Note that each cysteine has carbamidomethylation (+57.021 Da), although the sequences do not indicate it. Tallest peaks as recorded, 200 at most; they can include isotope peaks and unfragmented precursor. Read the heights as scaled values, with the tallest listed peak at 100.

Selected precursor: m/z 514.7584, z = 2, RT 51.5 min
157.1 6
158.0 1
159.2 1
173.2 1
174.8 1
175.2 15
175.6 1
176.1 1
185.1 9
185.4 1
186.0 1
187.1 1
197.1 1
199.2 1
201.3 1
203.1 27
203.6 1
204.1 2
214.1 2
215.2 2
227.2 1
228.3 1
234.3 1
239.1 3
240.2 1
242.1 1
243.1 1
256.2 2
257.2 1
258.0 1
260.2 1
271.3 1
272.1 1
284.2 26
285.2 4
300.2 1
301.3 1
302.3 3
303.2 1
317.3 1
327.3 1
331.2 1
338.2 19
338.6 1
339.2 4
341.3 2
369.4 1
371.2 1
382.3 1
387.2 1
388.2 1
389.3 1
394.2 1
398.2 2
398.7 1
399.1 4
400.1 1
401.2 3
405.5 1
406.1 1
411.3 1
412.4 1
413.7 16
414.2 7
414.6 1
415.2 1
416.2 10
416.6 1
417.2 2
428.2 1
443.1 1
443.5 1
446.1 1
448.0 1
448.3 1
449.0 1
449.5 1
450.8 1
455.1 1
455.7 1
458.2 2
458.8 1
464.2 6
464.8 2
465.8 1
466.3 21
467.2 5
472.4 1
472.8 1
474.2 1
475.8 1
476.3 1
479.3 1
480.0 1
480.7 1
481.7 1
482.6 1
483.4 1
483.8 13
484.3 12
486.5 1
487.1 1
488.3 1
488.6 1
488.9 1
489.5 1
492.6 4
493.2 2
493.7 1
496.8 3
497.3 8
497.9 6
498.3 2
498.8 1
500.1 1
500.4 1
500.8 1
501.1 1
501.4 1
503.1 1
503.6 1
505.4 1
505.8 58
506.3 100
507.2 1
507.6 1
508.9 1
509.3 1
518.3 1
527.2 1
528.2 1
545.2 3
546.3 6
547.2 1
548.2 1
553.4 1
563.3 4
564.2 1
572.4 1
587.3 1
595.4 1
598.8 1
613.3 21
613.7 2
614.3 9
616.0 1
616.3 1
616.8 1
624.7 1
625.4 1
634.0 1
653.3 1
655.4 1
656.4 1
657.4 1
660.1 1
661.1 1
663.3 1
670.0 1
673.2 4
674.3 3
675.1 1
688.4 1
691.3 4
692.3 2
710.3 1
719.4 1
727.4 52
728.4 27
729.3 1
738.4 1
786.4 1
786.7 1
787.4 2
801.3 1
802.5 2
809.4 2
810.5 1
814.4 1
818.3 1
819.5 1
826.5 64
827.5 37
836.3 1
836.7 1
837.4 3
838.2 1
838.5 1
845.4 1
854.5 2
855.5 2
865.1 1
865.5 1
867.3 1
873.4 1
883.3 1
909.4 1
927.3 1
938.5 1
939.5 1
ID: TTVNFQYR
Chance of being right: 0.99
Could also be: n/a
Calculated monoisotopic mass: 1027.5087 Da; Share of listed intensity explained: 59%; Bonds covered: 6 of 7; Protein: ADP,ATP carrier protein (AB1Y20_022401, A0AB34JJH5); Protein positions: 106-113; Species: Prymnesium parvum
Fragment ions:
| m/z | ion |
|---|---|
| 826.5 | y6 |
| 505.8 | precursor-H2O^2 |
| 727.4 | y5 |
| 827.5 | y6 13C |
| 728.4 | y5 13C |
| 203.1 | b2 |
| 284.2 | b3-H2O |
| 613.3 | y4 |
| 466.3 | y3 |
| 338.2 | y2 |
| 413.7 | y6^2 |
| 175.2 | y1 or a2 |
| 416.2 | b4 |
| 185.1 | b2-H2O |
| 546.3 | b5-NH3 |
| 464.2 | y7^2 |
| 157.1 | y1-H2O |
| 467.2 | y3 13C |
| 563.3 | b5 |
| 399.1 | b4-NH3 |
| 691.3 | b6 |
| 545.2 | b5-H2O |
| 302.3 | b3 |
| 837.4 | b7-NH3 |
| 398.2 | b4-H2O |
| 692.3 | b6 13C |
| 564.2 | b5 13C |
| 400.1 | b4-NH3 13C |
| 547.2 | b5-NH3 13C |

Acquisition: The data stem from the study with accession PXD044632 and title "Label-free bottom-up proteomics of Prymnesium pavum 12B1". organism=Prymnesium parvum. Proteolysis: trypsin. Which instrument and fragmentation? Orbitrap Fusion and CID. Fragment tolerance: 0.5 m/z.